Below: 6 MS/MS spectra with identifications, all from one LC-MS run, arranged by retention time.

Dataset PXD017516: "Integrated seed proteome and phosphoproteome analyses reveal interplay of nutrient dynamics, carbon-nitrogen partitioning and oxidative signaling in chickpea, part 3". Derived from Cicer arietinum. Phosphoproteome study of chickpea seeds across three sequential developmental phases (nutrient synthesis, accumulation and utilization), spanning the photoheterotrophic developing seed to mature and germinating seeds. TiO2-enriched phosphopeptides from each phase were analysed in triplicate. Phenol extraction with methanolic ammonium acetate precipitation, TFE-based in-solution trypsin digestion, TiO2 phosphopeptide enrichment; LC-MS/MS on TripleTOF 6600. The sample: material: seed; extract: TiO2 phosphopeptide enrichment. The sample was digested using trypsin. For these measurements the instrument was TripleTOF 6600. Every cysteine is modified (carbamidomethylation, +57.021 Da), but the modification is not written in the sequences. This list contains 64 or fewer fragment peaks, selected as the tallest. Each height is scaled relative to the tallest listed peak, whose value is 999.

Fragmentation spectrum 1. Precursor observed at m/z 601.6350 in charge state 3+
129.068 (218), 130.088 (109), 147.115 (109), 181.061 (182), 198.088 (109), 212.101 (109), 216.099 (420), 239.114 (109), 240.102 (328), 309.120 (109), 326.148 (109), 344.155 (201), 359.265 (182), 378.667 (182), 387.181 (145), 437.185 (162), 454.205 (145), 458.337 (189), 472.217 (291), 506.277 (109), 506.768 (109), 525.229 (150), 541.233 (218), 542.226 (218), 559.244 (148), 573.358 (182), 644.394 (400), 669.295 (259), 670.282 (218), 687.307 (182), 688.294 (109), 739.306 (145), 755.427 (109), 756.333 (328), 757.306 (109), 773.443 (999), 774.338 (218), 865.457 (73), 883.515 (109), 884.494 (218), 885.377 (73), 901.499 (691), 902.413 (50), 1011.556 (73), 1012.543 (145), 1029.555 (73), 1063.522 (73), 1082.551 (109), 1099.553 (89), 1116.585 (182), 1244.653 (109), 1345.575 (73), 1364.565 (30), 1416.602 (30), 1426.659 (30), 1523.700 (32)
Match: QQSQSQSQQEADVIVK, probability 99%
Calculated mass: 1801.8806 Da
Explained intensity: 78%
Peak annotations:
129.068 218 n/a
130.088 109 y1-NH3
147.115 109 y1
181.061 182 n/a
198.088 109 internal QS-H2O
212.101 109 n/a
216.099 420 internal QS
239.114 109 b2-H2O
240.102 328 b2-NH3
309.120 109 n/a
326.148 109 b3-H2O
344.155 201 b3
359.265 182 y3
378.667 182 n/a
387.181 145 n/a
437.185 162 n/a
454.205 145 b4-H2O
458.337 189 y4
472.217 291 b4
506.277 109 y9-H2O++
506.768 109 y9-NH3++
525.229 150 n/a
541.233 218 b5-H2O
542.226 218 b5-NH3
559.244 148 b5
573.358 182 y5
644.394 400 y6
669.295 259 b6-H2O
670.282 218 b6-NH3
687.307 182 b6
688.294 109 n/a
739.306 145 n/a
755.427 109 y7-H2O
756.333 328 b7-H2O
757.306 109 b7-NH3
773.443 999 y7
774.338 218 b7
865.457 73 n/a
883.515 109 n/a
884.494 218 n/a
885.377 73 b8-NH3
901.499 691 y8
902.413 50 b8
1011.556 73 y9-H2O
1012.543 145 y9-NH3
1029.555 73 y9
1063.522 73 n/a
1082.551 109 n/a
1099.553 89 y10-NH3
1116.585 182 y10
1244.653 109 y11
1345.575 73 b12
1364.565 30 n/a
1416.602 30 n/a
1426.659 30 n/a
1523.700 32 n/a

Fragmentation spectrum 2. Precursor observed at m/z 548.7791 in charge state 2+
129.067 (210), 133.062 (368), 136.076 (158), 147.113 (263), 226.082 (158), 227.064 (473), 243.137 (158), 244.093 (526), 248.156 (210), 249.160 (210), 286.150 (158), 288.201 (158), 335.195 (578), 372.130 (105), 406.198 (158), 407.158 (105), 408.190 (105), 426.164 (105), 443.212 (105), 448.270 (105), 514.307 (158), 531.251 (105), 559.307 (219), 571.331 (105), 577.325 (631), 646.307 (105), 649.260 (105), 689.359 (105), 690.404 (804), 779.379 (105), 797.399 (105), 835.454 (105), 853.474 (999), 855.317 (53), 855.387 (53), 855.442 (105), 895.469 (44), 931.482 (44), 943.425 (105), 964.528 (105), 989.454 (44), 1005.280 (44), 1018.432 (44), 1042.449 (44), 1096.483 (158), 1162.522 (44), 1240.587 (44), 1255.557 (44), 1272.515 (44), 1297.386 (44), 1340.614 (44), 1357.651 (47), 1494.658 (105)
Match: DQYLEISTK, probability 99%
Calculated mass: 1095.5448 Da
Explained intensity: 59%
Peak annotations:
129.067 210 n/a
133.062 368 n/a
136.076 158 imm Y
147.113 263 y1
226.082 158 b2-H2O
227.064 473 b2-NH3
243.137 158 n/a
244.093 526 b2
248.156 210 y2
249.160 210 n/a
286.150 158 n/a
288.201 158 n/a
335.195 578 y3
372.130 105 n/a
406.198 158 internal YLE
407.158 105 b3
408.190 105 n/a
426.164 105 n/a
443.212 105 n/a
448.270 105 y4
514.307 158 n/a
531.251 105 n/a
559.307 219 y5-H2O
571.331 105 n/a
577.325 631 y5
646.307 105 n/a
649.260 105 n/a
689.359 105 n/a
690.404 804 y6
779.379 105 n/a
797.399 105 n/a
835.454 105 y7-H2O
853.474 999 y7
855.317 53 n/a
855.387 53 n/a
855.442 105 n/a
895.469 44 n/a
931.482 44 n/a
943.425 105 n/a
964.528 105 n/a
989.454 44 n/a
1005.280 44 n/a
1018.432 44 n/a
1042.449 44 n/a
1096.483 158 n/a
1162.522 44 n/a
1240.587 44 n/a
1255.557 44 n/a
1272.515 44 n/a
1297.386 44 n/a
1340.614 44 n/a
1357.651 47 n/a
1494.658 105 n/a

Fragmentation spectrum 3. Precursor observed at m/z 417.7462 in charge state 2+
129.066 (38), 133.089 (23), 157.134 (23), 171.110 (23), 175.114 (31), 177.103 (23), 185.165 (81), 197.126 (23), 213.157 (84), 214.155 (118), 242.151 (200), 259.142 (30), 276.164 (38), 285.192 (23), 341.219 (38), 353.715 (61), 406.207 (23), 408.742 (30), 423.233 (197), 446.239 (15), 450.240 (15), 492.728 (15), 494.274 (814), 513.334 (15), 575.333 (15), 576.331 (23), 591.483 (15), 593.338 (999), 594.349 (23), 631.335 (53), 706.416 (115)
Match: GAIVAFTR, probability 99%
Calculated mass: 833.4759 Da
Explained intensity: 89%
Peak annotations:
129.066 38 b2
133.089 23 n/a
157.134 23 n/a
171.110 23 n/a
175.114 31 n/a
177.103 23 n/a
185.165 81 internal IV-CO
197.126 23 n/a
213.157 84 internal IV
214.155 118 a3
242.151 200 b3
259.142 30 y2-NH3
276.164 38 y2
285.192 23 n/a
341.219 38 b4
353.715 61 y6++
406.207 23 y3-NH3
408.742 30 precursor-H2O++
423.233 197 y3
446.239 15 n/a
450.240 15 n/a
492.728 15 n/a
494.274 814 y4
513.334 15 n/a
575.333 15 y5-H2O
576.331 23 n/a
591.483 15 n/a
593.338 999 y5
594.349 23 n/a
631.335 53 n/a
706.416 115 y6

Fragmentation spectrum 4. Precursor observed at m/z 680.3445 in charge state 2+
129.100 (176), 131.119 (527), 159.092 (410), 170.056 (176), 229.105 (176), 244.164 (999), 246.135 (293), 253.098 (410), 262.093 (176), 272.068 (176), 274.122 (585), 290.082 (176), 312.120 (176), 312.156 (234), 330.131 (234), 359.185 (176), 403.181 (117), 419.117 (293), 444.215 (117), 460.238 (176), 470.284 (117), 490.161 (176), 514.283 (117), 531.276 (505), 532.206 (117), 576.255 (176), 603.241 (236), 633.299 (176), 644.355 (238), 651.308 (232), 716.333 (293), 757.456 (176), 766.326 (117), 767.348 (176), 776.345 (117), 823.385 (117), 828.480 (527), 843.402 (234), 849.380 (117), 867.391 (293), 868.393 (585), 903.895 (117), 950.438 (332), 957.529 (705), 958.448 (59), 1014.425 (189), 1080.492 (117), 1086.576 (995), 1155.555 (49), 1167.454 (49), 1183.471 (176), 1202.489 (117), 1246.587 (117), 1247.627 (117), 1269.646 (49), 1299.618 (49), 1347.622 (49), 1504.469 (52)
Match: LCEEALIATDPK, probability 99%
Calculated mass: 1358.6752 Da
Explained intensity: 47%
Peak annotations:
129.100 176 n/a
131.119 527 n/a
159.092 410 n/a
170.056 176 n/a
229.105 176 n/a
244.164 999 y2
246.135 293 n/a
253.098 410 n/a
262.093 176 n/a
272.068 176 internal CE-H2O
274.122 585 b2
290.082 176 internal CE
312.120 176 internal EEA-H2O
312.156 234 n/a
330.131 234 internal EEA
359.185 176 n/a
403.181 117 n/a
419.117 293 n/a
444.215 117 n/a
460.238 176 y4
470.284 117 n/a
490.161 176 internal CEEA
514.283 117 n/a
531.276 505 y5
532.206 117 b4
576.255 176 n/a
603.241 236 b5
633.299 176 n/a
644.355 238 y6
651.308 232 n/a
716.333 293 b6
757.456 176 y7
766.326 117 n/a
767.348 176 n/a
776.345 117 n/a
823.385 117 n/a
828.480 527 y8
843.402 234 n/a
849.380 117 n/a
867.391 293 n/a
868.393 585 n/a
903.895 117 n/a
950.438 332 n/a
957.529 705 y9
958.448 59 n/a
1014.425 189 n/a
1080.492 117 n/a
1086.576 995 y10
1155.555 49 n/a
1167.454 49 n/a
1183.471 176 n/a
1202.489 117 n/a
1246.587 117 y11
1247.627 117 n/a
1269.646 49 n/a
1299.618 49 n/a
1347.622 49 n/a
1504.469 52 n/a

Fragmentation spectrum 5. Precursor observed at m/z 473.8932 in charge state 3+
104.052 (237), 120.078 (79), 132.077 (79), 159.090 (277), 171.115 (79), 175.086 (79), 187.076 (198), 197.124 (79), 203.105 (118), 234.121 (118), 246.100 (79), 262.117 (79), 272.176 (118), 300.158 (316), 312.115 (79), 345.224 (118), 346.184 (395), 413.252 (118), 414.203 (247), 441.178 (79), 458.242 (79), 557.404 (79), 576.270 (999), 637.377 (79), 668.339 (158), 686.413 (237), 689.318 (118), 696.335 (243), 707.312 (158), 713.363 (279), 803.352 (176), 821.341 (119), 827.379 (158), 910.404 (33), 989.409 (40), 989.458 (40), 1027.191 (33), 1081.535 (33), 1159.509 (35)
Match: LGEIWNMTEGNR, probability 90%
Calculated mass: 1418.6612 Da
Explained intensity: 55%
Peak annotations:
104.052 237 imm M
120.078 79 n/a
132.077 79 n/a
159.090 277 imm W
171.115 79 b2
175.086 79 n/a
187.076 198 n/a
197.124 79 n/a
203.105 118 n/a
234.121 118 n/a
246.100 79 n/a
262.117 79 n/a
272.176 118 n/a
300.158 316 b3
312.115 79 n/a
345.224 118 n/a
346.184 395 y3
413.252 118 n/a
414.203 247 n/a
441.178 79 n/a
458.242 79 n/a
557.404 79 n/a
576.270 999 y5
637.377 79 n/a
668.339 158 n/a
686.413 237 n/a
689.318 118 n/a
696.335 243 b6-NH3
707.312 158 y6
713.363 279 b6
803.352 176 y7-H2O
821.341 119 n/a
827.379 158 b7-NH3
910.404 33 n/a
989.409 40 y8-H2O
989.458 40 n/a
1027.191 33 n/a
1081.535 33 n/a
1159.509 35 n/a

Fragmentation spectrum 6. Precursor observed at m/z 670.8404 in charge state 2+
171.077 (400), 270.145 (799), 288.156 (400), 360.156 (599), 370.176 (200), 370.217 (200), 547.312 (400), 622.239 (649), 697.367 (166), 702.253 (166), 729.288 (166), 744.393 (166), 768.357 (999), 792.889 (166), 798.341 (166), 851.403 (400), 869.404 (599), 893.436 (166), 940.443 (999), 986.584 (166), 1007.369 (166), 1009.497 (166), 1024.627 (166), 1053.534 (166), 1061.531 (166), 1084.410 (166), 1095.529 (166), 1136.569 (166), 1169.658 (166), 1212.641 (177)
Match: TSVLATPFDFDK, probability 90%
Calculated mass: 1339.6660 Da
Explained intensity: 57%
Peak annotations:
171.077 400 b2-H2O
270.145 799 b3-H2O
288.156 400 b3
360.156 599 internal PFD
370.176 200 n/a
370.217 200 n/a
547.312 400 n/a
622.239 649 n/a
697.367 166 n/a
702.253 166 n/a
729.288 166 n/a
744.393 166 n/a
768.357 999 y6
792.889 166 n/a
798.341 166 n/a
851.403 400 y7-H2O
869.404 599 y7
893.436 166 n/a
940.443 999 y8
986.584 166 n/a
1007.369 166 n/a
1009.497 166 n/a
1024.627 166 n/a
1053.534 166 y9
1061.531 166 b10-H2O
1084.410 166 n/a
1095.529 166 n/a
1136.569 166 n/a
1169.658 166 n/a
1212.641 177 n/a